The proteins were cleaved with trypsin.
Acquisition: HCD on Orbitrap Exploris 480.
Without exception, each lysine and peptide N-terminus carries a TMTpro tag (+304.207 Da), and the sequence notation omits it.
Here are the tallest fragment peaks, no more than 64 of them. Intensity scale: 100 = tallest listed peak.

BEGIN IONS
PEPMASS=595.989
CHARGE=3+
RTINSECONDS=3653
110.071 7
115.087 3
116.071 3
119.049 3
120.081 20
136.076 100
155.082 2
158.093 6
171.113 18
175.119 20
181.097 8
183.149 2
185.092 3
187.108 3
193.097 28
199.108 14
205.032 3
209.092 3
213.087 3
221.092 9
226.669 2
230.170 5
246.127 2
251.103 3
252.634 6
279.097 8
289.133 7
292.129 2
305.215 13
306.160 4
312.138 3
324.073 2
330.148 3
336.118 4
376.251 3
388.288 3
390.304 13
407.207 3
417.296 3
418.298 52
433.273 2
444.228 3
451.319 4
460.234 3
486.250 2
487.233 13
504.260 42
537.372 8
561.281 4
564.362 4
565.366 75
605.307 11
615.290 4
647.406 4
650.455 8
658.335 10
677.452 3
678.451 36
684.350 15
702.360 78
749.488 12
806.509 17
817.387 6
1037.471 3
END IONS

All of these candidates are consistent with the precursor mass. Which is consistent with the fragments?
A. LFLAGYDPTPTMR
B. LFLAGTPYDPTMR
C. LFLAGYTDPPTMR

Answer: A, LFLAGYDPTPTMR. b and y ion matches: 14 for A, 11 for B and 12 for C.

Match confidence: secure
Annotation:
120.081 → imm F
136.076 → imm Y
158.093 → y1-NH3
171.113 → PT-CO internal
175.119 → y1
181.097 → PT-H2O internal
185.092 → DP-CO internal
193.097 → GY-CO internal
199.108 → PT internal
213.087 → DP internal
221.092 → GY internal
251.103 → YD-CO internal
252.634 → y4²⁺
279.097 → YD internal
289.133 → y2-NH3
292.129 → AGY internal
305.215 → intact tag
306.160 → y2
312.138 → PTM-H2O internal
330.148 → PTM internal
336.118 → GYD internal
390.304 → a1
407.207 → y3
418.298 → b1
486.250 → y4-H2O
487.233 → y4-NH3
504.260 → y4
537.372 → a2
565.366 → b2
605.307 → y5
650.455 → a3
678.451 → b3
684.350 → y6-H2O
702.360 → y6
749.488 → b4
806.509 → b5
817.387 → y7
1037.471 → y9